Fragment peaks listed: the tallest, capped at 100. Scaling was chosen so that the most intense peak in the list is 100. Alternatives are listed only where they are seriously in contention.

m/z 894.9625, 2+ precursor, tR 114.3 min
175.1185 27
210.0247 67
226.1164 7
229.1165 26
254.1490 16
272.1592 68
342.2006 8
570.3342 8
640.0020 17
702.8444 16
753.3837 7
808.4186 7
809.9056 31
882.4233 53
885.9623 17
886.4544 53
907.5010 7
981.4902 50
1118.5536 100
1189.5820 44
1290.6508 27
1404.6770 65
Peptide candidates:
1. GITINTAHVEYNSTIR (very strong)
Modified residues: none
Precursor mass error: -3.4 ppm
Intensity explained: 85%
Species: Pseudomonas putida
Residues whose order the peaks leave open: G1-I2, Y11-I15
Peaks accounted for: 175.1185 (y1); 753.3837 (y6); 882.4233 (y7); 981.4902 (y8); 1118.5536 (y9); 1189.5820 (y10); 1290.6508 (y11); 1404.6770 (y12); 702.8444 (y12²⁺); 809.9056 (y14²⁺); 272.1592 (b3); 808.4186 (b8); 907.5010 (b9); 254.1490 (b3-H2O); 885.9623 (prec-H2O²⁺); 886.4544 (prec-NH3²⁺); 229.1165 (internal VE)

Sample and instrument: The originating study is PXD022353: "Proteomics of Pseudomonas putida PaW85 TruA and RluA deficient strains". Sampled organism(s): Pseudomonas putida KT2440. Sample conditions: strain: PaW85 (KT2440 isogenic); material: whole cells; genotype: wild type; medium: M9 glucose + casamino acids; time: mid-log phase. The sample was digested using trypsin. Run on LTQ Orbitrap XL.